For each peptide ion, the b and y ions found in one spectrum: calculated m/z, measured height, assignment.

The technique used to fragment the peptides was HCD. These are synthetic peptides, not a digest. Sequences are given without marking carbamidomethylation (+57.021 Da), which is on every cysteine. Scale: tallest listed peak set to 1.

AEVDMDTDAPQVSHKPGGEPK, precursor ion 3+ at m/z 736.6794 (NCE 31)
147.11 [0.10] y1
187.11 [0.03] y3++
201.09 [1.00] b2
244.13 [0.01] y5++
244.17 [0.29] y2
300.16 [0.10] b3
415.18 [0.09] b4
468.75 [0.01] y9++
582.31 [0.03] y11++
584.30 [0.27] y6
630.84 [0.40] y12++
661.25 [0.01] b6
666.36 [0.19] y13++
712.40 [0.09] y7
723.87 [0.10] y14++
762.30 [0.02] b7
774.39 [0.15] y15++
831.91 [0.25] y16++
849.46 [0.03] y8
877.32 [0.01] b8
897.43 [0.17] y17++
936.49 [0.10] y9
954.94 [0.33] y18++
982.94 [0.01] b19++
1004.48 [0.18] y19++
1031.46 [0.01] b20++
1035.56 [0.03] y10
1163.62 [0.01] y11
1260.67 [0.14] y12
1331.71 [0.02] y13
1446.73 [0.01] y14
1547.78 [0.01] y15
1662.81 [0.01] y16

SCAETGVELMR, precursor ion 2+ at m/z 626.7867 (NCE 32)
175.12 [0.81] y1
248.07 [0.92] b2
306.16 [0.10] y2
319.11 [0.43] b3
419.24 [0.19] y3
448.15 [0.06] b4
503.26 [0.10] y9++
548.29 [0.26] y4
647.35 [0.05] y5
704.38 [0.46] y6
805.42 [1.00] y7
934.47 [0.93] y8
1005.50 [0.88] y9

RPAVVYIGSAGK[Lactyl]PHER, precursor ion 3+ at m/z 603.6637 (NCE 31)
175.12 [0.61] y1
221.11 [0.03] y3++
254.16 [0.01] b2
269.64 [0.21] y4++
304.16 [0.07] y2
343.70 [0.09] b6++
369.70 [0.07] y5++
398.21 [0.04] y6++
400.24 [0.06] b7++
424.27 [0.10] b4
428.76 [0.06] b8++
433.73 [0.04] y7++
441.22 [0.04] y3
472.27 [0.01] b9++
477.24 [0.09] y8++
505.75 [0.05] y9++
523.34 [0.36] b5
536.30 [0.01] b11++
538.27 [1.00] y4
562.30 [0.09] y10++
636.36 [0.01] b12++
686.40 [0.69] b6
738.39 [0.07] y5
753.41 [0.01] b14++
795.41 [0.39] y6
799.48 [0.12] b7
826.94 [0.01] y15++
856.50 [0.14] b8
866.45 [0.15] y7
943.54 [0.09] b9
953.48 [0.13] y8
1010.50 [0.43] y9
1014.57 [0.02] b10
1071.59 [0.04] b11
1123.59 [0.04] y10
1271.71 [0.02] b12
1286.65 [0.01] y11

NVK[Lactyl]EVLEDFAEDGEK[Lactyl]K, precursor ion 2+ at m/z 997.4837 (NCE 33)
147.11 [0.20] y1
214.12 [0.36] b2
347.23 [0.59] y2
414.23 [1.00] b3
533.29 [0.49] y4
543.28 [0.55] b4
642.35 [0.18] b5
648.32 [0.39] y5
777.36 [0.34] y6
848.40 [0.33] y7
995.47 [0.38] y8
1110.49 [0.42] y9
1239.54 [0.46] y10
1352.62 [0.81] y11
1451.69 [0.45] y12
1580.73 [0.37] y13

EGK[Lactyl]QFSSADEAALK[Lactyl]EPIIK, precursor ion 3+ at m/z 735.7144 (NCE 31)
147.11 [0.73] y1
187.07 [0.07] b2
187.14 [0.05] y3++
260.20 [0.39] y2
373.28 [0.05] y3
387.19 [0.46] b3
400.25 [0.11] y6++
456.79 [0.05] y7++
470.33 [1.00] y4
492.31 [0.24] y8++
511.72 [0.13] b9++
515.25 [0.25] b4
527.83 [0.09] y9++
576.25 [0.30] b10++
599.38 [0.76] y5
662.31 [0.24] b5
749.35 [0.07] b6
799.49 [0.79] y6
836.38 [0.03] b7
907.42 [0.25] b8
912.58 [0.45] y7
983.61 [0.82] y8
1022.44 [0.09] b9
1054.65 [0.07] y9
1151.49 [0.10] b10
1183.69 [0.02] y10
1222.52 [0.08] b11
1293.56 [0.03] b12

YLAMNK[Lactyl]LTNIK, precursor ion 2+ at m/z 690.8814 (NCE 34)
147.11 [0.82] y1
260.20 [0.18] y2
277.15 [0.99] b2
348.19 [0.42] b3
374.24 [0.25] y3
475.29 [0.74] y4
588.37 [0.30] y5
788.49 [0.26] y6
902.53 [0.59] y7
906.48 [0.16] b7
1033.57 [0.49] y8
1104.61 [1.00] y9

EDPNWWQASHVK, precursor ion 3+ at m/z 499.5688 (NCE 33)
147.11 [0.81] y1
235.64 [0.06] y4++
245.08 [0.15] b2
246.18 [0.51] y2
271.16 [0.04] y5++
383.24 [0.23] y3
456.17 [0.04] b4
470.27 [0.43] y4
521.27 [0.04] y8++
541.31 [1.00] y5
578.29 [0.07] y9++
626.81 [0.14] y10++
642.25 [0.08] b5
669.37 [0.64] y6
855.45 [0.54] y7
1041.53 [0.27] y8
1155.57 [0.14] y9

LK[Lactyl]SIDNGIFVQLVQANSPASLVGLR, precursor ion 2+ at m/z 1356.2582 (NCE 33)
175.12 [0.34] y1
288.20 [0.13] y2
314.21 [0.45] b2
345.22 [0.36] y3
401.24 [0.33] b3
444.29 [0.19] y4
557.38 [0.15] y5
629.35 [0.09] b5
644.41 [0.16] y6
800.41 [0.12] b7
812.50 [0.57] y8
899.53 [0.31] y9
1013.57 [0.50] y10
1084.61 [0.61] y11
1212.66 [1.00] b23++
1212.67 [1.00] y12
1311.74 [0.59] y13
1424.82 [0.60] y14
1552.88 [0.72] y15
1651.95 [0.37] y16
1799.02 [0.55] y17

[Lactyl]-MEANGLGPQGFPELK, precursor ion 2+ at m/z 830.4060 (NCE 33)
147.11 [0.18] y1
260.20 [0.26] y2
389.24 [0.02] y3
458.25 [0.04] y8++
486.29 [1.00] y4
633.36 [0.08] y5
690.38 [0.23] y6
915.49 [0.33] y8
972.51 [0.76] y9
1085.60 [0.11] y10
1142.62 [0.22] y11
1256.66 [0.17] y12
1456.74 [0.05] y14

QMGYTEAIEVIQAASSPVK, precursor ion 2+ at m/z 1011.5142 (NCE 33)
147.11 [0.36] y1
246.18 [0.05] y2
260.11 [0.31] b2
317.13 [0.34] b3
343.23 [0.56] y3
430.27 [0.32] y4
480.19 [0.06] b4
517.30 [0.42] y5
581.24 [0.07] b5
588.34 [0.30] y6
659.37 [0.38] y7
787.43 [0.40] y8
900.51 [0.65] y9
999.58 [0.42] y10
1128.63 [1.00] y11
1241.71 [0.59] y12
1312.75 [0.49] y13
1441.79 [0.38] y14
1542.84 [0.38] y15
1762.92 [0.20] y17

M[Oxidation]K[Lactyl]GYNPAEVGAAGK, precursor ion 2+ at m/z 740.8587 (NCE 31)
147.11 [0.21] y1
204.13 [0.25] y2
275.17 [0.24] y3
346.21 [0.15] y4
348.16 [0.74] b2
400.22 [0.06] y9++
403.23 [0.71] y5
405.18 [0.44] b3
425.69 [0.09] b7++
490.21 [0.08] b8++
502.30 [0.47] y6
568.24 [0.29] b4
568.26 [0.29] b10++
631.34 [0.13] y7
682.29 [0.23] b5
702.38 [0.07] y8
799.43 [1.00] y9
850.38 [0.03] b7
913.47 [0.21] y10
979.42 [0.15] b8
1076.54 [0.21] y11
1078.49 [0.04] b9
1133.56 [0.73] y12
1135.51 [0.02] b10
1206.55 [0.01] b11
1333.67 [0.02] y13

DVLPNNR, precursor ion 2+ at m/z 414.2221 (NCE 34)
175.12 [0.11] y1
215.10 [0.27] b2
250.63 [0.16] y4++
289.16 [0.03] y2
307.17 [0.02] y5++
328.19 [0.01] b3
403.20 [0.11] y3
500.26 [1.00] y4
613.34 [0.28] y5

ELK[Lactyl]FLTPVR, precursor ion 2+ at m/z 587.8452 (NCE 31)
175.12 [0.64] y1
243.13 [0.31] b2
274.19 [0.03] y2
352.20 [0.01] b5++
371.24 [0.59] y3
443.25 [0.25] b3
466.78 [0.17] y7++
472.29 [0.48] y4
523.32 [0.01] y8++
585.37 [0.63] y5
590.32 [0.25] b4
703.40 [0.30] b5
732.44 [1.00] y6
932.56 [0.30] y7
1045.64 [0.01] y8